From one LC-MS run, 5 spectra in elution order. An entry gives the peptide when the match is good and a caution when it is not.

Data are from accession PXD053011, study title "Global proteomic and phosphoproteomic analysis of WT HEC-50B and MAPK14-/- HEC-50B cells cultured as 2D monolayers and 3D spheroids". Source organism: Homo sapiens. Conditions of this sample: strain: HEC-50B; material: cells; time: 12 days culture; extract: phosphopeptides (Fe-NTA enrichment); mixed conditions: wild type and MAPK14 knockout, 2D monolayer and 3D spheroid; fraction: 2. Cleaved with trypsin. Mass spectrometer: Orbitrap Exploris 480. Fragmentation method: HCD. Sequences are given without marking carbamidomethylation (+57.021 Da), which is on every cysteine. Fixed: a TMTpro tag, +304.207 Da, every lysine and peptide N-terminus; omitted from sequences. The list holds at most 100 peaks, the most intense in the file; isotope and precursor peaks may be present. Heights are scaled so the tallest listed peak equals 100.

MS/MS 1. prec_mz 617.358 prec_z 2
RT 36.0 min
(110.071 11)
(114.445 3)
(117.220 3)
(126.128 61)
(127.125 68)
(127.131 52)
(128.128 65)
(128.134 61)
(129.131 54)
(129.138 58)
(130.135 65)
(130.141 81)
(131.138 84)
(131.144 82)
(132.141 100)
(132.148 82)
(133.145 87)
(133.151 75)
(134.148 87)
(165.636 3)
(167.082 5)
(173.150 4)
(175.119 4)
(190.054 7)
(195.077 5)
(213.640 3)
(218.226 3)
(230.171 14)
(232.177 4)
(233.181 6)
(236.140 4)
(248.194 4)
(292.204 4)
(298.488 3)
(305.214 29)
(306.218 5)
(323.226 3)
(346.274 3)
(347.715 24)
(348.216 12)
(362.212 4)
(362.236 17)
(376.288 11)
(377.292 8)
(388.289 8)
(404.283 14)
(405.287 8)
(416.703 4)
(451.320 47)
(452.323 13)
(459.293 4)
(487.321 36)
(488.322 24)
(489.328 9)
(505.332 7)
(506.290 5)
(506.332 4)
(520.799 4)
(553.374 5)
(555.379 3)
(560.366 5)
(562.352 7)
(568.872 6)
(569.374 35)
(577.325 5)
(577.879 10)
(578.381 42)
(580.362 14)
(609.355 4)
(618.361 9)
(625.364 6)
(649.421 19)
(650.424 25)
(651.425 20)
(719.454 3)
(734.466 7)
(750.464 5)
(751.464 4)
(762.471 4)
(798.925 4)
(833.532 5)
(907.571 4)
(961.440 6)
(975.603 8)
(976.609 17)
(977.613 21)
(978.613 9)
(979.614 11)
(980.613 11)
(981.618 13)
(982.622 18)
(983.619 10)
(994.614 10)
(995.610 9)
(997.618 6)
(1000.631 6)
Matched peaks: none made
Assignment: no reliable match
Precursor neutral mass: 1232.701 Da

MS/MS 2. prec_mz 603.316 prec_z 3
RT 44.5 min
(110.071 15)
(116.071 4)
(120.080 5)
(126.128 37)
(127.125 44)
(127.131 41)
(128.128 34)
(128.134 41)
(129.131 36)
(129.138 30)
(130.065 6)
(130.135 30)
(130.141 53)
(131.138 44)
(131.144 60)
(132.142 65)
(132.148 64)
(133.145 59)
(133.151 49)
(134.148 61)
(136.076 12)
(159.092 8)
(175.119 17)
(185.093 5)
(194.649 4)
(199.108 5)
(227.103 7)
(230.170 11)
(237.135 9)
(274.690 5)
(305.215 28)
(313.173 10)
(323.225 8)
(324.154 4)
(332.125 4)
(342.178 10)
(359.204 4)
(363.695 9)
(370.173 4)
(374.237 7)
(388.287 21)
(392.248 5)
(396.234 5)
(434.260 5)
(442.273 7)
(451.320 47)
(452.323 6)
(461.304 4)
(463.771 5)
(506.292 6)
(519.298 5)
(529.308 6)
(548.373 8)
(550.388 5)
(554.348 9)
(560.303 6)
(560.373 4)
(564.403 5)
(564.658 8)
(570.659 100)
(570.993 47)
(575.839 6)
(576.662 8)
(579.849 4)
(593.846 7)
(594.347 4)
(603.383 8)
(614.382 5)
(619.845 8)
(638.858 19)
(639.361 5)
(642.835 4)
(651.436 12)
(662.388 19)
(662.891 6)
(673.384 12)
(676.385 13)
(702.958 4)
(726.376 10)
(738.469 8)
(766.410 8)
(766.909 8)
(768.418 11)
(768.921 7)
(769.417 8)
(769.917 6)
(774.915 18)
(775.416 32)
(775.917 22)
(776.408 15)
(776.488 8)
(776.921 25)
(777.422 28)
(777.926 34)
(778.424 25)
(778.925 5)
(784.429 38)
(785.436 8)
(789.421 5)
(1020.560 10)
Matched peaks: 175.119 y1, 359.204 y3, 529.308 y5, 784.429 y8, 519.298 y10^2, 575.839 y11^2, 434.260 b1, 342.178 y3-NH3, 766.410 y8-H2O, 1020.560 y10-NH3, 638.858 y13-H3PO4^2, 560.303 b3-H3PO4, 673.384 b4-H3PO4, 463.771 b6-H3PO4^2, 619.845 b10-H3PO4^2, 676.385 b11-H3PO4^2, 768.418 b13-H3PO4^2, 570.659 precursor-H3PO4^3, 305.215 cleaved tag, 126.128 tag reporter, 127.125 tag reporter, 127.131 tag reporter, 128.128 tag reporter, 128.134 tag reporter, 129.131 tag reporter, 129.138 tag reporter, 130.135 tag reporter, 130.141 tag reporter, 131.138 tag reporter, 131.144 tag reporter, 132.142 tag reporter, 132.148 tag reporter, 133.145 tag reporter, 133.151 tag reporter, 134.148 tag reporter, 570.993 precursor-H3PO4^3 13C, 639.361 y13-H3PO4^2 13C, 768.921 b13-H3PO4^2 13C, 769.417 b13-H3PO4^2 13C2, 769.917 b13-H3PO4^2 13C3, 785.436 y8 13C
Assignment: EGS[Phospho]LPRPSAGLPSR (confidence 0.99)
Modifications: phosphorylation on S3; Protein's organism: Homo sapiens; Precursor neutral mass: 1806.926 Da

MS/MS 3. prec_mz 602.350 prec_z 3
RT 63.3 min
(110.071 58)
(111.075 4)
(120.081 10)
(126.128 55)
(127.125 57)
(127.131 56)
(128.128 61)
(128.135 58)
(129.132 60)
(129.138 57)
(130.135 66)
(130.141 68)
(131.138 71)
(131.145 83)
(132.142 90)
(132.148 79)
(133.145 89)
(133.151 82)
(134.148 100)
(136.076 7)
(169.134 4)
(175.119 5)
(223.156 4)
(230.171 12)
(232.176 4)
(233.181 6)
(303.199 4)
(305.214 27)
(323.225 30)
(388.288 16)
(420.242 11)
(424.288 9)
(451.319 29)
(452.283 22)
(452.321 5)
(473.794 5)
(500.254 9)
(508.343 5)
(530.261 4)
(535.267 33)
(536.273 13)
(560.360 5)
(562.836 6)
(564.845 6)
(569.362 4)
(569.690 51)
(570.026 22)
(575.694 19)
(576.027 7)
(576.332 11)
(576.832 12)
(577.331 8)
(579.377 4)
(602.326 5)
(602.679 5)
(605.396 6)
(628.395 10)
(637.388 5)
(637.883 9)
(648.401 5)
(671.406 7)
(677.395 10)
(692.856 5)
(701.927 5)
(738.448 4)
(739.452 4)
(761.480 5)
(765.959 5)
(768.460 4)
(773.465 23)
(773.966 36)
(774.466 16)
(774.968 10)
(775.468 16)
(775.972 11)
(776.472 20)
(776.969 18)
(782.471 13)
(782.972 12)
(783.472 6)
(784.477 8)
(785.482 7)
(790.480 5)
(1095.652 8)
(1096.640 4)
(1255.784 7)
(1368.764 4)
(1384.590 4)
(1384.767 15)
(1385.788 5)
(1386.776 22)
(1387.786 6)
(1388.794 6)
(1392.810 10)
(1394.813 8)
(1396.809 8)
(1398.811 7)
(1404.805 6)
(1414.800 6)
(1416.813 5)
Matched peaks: 451.319 y1, 579.377 y2, 452.283 b1, 677.395 b3, 790.480 b4, 473.794 b5^2, 648.401 y3-H3PO4, 761.480 y4-H3PO4, 1255.784 y8-H3PO4, 628.395 y8-H3PO4^2, 564.845 b7-H3PO4^2, 424.288 a1, 569.690 precursor-H3PO4^3, 120.081 immonium F, 305.214 cleaved tag, 126.128 tag reporter, 127.125 tag reporter, 127.131 tag reporter, 128.128 tag reporter, 128.135 tag reporter, 129.132 tag reporter, 129.138 tag reporter, 130.135 tag reporter, 130.141 tag reporter, 131.138 tag reporter, 131.145 tag reporter, 132.142 tag reporter, 132.148 tag reporter, 133.145 tag reporter, 133.151 tag reporter, 134.148 tag reporter, 452.321 y1 13C, 570.026 precursor-H3PO4^3 13C
Assignment: FPQLRLS[Phospho]QK (confidence 0.95)
Modifications: phosphorylation on S7; Protein's organism: Homo sapiens; Precursor neutral mass: 1804.028 Da

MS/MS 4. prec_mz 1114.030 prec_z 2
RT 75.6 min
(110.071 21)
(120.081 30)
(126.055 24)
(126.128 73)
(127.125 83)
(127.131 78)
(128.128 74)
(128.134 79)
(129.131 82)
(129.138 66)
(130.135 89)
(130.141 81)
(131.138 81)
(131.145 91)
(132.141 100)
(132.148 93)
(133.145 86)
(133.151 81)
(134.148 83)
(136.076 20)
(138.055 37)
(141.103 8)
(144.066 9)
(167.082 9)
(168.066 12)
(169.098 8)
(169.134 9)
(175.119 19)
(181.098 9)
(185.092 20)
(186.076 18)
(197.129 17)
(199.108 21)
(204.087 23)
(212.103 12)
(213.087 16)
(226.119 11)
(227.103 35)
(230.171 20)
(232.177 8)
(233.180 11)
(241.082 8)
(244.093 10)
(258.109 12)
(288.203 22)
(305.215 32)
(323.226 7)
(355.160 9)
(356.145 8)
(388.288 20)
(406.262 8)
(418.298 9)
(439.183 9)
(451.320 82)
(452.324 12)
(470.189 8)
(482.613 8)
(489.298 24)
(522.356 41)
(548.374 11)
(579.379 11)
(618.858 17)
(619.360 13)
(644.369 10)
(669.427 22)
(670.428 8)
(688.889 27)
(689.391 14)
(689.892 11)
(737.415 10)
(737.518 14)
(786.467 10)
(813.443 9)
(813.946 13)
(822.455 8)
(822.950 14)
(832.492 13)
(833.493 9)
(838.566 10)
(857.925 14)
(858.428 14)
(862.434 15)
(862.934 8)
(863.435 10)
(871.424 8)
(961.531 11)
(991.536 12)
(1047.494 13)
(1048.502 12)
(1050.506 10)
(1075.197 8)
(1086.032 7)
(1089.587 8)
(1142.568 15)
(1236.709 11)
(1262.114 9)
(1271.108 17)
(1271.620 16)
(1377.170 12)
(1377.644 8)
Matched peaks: none made
Assignment: no confident match
Precursor neutral mass: 2226.045 Da

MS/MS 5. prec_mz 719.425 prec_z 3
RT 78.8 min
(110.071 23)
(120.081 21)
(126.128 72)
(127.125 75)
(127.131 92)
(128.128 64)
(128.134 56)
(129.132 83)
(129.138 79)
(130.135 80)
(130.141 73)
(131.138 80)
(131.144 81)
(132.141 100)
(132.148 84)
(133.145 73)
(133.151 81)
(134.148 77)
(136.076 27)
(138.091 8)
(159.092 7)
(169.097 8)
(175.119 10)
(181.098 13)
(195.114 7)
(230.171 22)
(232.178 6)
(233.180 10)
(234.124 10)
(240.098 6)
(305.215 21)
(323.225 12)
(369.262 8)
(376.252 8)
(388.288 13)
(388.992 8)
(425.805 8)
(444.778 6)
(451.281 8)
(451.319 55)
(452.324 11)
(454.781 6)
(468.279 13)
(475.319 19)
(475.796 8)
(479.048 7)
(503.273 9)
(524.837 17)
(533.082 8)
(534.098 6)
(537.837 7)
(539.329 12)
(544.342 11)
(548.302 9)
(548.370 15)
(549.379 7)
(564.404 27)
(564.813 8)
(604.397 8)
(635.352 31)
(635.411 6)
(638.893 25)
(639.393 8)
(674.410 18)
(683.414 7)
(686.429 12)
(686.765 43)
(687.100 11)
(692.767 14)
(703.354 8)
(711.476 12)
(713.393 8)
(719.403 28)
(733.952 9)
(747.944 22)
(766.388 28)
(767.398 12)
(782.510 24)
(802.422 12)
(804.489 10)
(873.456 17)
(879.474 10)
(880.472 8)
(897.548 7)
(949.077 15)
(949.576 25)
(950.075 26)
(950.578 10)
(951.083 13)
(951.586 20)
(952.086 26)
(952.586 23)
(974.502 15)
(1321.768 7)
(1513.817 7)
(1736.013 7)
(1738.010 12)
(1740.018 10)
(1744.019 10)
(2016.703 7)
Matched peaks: 451.319 y1, 564.404 y2, 711.476 y3, 782.510 y4, 369.262 b1^2, 425.805 b2^2, 1321.768 y9-H3PO4, 524.837 b4-H3PO4^2, 638.893 b6-H3PO4^2, 674.410 b7-H3PO4^2, 747.944 b8-H3PO4^2, 804.489 b9-H3PO4^2, 686.765 precursor-H3PO4^3, 120.081 immonium F, 305.215 cleaved tag, 126.128 tag reporter, 127.125 tag reporter, 127.131 tag reporter, 128.128 tag reporter, 128.134 tag reporter, 129.132 tag reporter, 129.138 tag reporter, 130.135 tag reporter, 130.141 tag reporter, 131.138 tag reporter, 131.144 tag reporter, 132.141 tag reporter, 132.148 tag reporter, 133.145 tag reporter, 133.151 tag reporter, 134.148 tag reporter, 452.324 y1 13C, 639.393 b6-H3PO4^2 13C, 687.100 precursor-H3PO4^3 13C
Assignment: KIS[Phospho]ELDAFLK (confidence 0.99)
Modifications: phosphorylation on S3; Protein's organism: Homo sapiens; Precursor neutral mass: 2155.253 Da